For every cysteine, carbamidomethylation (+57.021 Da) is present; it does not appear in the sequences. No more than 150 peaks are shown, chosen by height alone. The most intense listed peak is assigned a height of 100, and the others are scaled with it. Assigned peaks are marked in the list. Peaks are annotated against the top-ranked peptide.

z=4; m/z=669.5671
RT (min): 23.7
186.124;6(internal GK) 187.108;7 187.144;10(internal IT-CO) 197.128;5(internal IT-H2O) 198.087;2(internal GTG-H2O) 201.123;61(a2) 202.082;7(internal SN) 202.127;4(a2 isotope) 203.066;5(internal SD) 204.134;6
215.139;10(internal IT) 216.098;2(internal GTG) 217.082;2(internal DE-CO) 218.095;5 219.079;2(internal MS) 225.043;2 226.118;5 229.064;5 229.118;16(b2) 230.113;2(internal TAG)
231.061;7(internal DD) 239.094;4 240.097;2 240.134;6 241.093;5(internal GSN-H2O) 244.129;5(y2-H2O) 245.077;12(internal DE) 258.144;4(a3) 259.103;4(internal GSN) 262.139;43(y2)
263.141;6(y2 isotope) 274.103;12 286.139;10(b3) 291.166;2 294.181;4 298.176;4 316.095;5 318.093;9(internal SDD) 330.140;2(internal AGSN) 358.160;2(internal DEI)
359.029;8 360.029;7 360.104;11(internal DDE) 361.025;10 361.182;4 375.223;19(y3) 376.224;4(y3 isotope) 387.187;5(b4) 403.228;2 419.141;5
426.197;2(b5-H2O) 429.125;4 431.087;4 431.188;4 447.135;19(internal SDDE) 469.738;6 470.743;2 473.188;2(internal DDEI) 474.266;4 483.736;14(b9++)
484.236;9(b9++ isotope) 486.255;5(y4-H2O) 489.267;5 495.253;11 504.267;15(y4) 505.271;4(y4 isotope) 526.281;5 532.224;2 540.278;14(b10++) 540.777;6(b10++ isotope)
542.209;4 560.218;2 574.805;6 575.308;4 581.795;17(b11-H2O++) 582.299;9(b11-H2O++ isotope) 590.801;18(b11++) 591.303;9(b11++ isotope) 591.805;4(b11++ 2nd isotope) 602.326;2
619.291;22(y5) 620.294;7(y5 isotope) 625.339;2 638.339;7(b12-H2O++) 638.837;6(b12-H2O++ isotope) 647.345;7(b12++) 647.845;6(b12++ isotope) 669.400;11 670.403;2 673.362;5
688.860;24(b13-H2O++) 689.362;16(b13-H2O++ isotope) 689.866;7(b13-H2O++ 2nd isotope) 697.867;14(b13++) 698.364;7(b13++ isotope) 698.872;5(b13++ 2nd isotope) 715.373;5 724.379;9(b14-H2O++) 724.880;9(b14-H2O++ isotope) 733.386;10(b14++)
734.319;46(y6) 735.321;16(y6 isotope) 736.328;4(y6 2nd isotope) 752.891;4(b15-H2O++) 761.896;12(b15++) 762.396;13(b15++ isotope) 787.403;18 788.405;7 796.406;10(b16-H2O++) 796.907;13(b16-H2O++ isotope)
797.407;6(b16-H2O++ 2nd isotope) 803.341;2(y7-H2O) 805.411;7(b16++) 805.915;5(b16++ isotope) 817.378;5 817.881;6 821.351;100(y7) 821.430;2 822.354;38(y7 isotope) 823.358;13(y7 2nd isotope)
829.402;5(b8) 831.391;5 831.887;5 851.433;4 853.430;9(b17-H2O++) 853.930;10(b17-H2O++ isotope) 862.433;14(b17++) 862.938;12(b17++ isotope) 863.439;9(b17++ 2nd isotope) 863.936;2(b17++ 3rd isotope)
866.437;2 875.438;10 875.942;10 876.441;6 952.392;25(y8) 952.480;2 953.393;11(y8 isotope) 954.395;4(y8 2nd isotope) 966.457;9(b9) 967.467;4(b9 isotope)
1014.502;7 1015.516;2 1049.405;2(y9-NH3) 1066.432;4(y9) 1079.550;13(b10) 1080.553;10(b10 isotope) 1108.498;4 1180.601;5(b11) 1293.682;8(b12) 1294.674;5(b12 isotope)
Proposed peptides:
1) DLGTGKEQHITITAGSNMSDDEIDK	firm, 99%
Modifications: none; Chemical formula: C109H179N31O45S; Cleavages seen: 19 of 24

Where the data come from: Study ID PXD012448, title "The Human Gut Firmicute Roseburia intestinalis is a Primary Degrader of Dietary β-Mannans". The origin of the sample is Roseburia intestinalis L1-82. Sample details: strain: L1-82; genome: PRJNA30005; medium: YCFA with 0.5% glucose; time: mid-exponential phase. Protein digestion was performed with trypsin. Fragment spectra were generated by HCD and measured on Q Exactive.